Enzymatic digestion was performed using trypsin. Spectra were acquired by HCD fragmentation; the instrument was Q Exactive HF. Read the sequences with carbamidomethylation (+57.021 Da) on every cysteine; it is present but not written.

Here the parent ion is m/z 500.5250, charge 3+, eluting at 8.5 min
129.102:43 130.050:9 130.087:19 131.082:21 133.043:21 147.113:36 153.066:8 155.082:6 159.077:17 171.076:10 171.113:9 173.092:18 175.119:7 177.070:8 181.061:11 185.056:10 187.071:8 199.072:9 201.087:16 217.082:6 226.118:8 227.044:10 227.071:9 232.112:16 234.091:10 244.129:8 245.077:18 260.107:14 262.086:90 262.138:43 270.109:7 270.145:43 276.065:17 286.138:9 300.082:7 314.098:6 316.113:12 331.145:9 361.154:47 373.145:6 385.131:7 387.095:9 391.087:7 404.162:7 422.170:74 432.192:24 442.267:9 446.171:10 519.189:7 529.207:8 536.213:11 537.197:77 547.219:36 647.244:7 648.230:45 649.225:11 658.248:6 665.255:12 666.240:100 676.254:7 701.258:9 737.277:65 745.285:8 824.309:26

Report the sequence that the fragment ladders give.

A neutral mass of 1498.553 Da follows from the precursor at m/z 500.5250 with charge 3+.

y-ion ladder, read starting at the C-terminus, from H2O plus a proton (19.018):
y1 147.113: +128.095 = K
y2 262.138: +115.025 = D
y3 422.170: +160.032 = C(+57.02)
y4 537.197: +115.027 = a gap consistent with D
y5 666.240: +129.043 = E
y6 737.277: +71.037 = A
y7 824.309: +87.032 = S
Last y ion to whole peptide (MH+): 675.25 = a gap, left open

The b-ion series, read from the N-terminus, with a start of 1.007 (one proton):
b2 262.086: +261.079 = a gap, perhaps C(+57.02) + T, or M(+15.99) + N
b3 361.154: +99.068 = V
b4 432.192: +71.038 = A
b5 547.219: +115.027 = D

Between the cleavages of b 547.219 and y 824.309, by the precursor mass: 129.04 = E

Partial sequence: {261.079}VADESAE{115.027}CDK.

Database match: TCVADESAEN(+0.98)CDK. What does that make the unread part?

Gap 261.079 -> TC(+57.02) (261.078)
Gap 115.027 -> N(+0.98) (115.027)
Whole peptide: calculated 1498.555 Da, measured 1498.553.

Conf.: 98%
Fragment annotation:
mz,ion
129.102,y1-H2O
130.087,y1-NH3
131.082,int SA-CO
133.043,Imm-C(cam)
147.113,y1
159.077,int SA
171.113,int VA
173.092,int AE-CO
187.071,int AD
199.072,int ES-H2O
201.087,int AE
217.082,int ES
232.112,int CV-CO
234.091,a2
244.129,y2-H2O
245.077,int DE
260.107,int CV
262.086,b2
262.138,y2
276.065,int N(+0.98)C
286.138,int VAD
316.113,int ADE
331.145,int CVA
361.154,b3
404.162,y3-H2O
422.170,y3
432.192,b4
446.171,int CVAD
519.189,y4-H2O
529.207,b5-H2O
537.197,y4
547.219,b5
648.230,y5-H2O
658.248,b6-H2O
666.240,y5
737.277,y6
745.285,b7-H2O
824.309,y7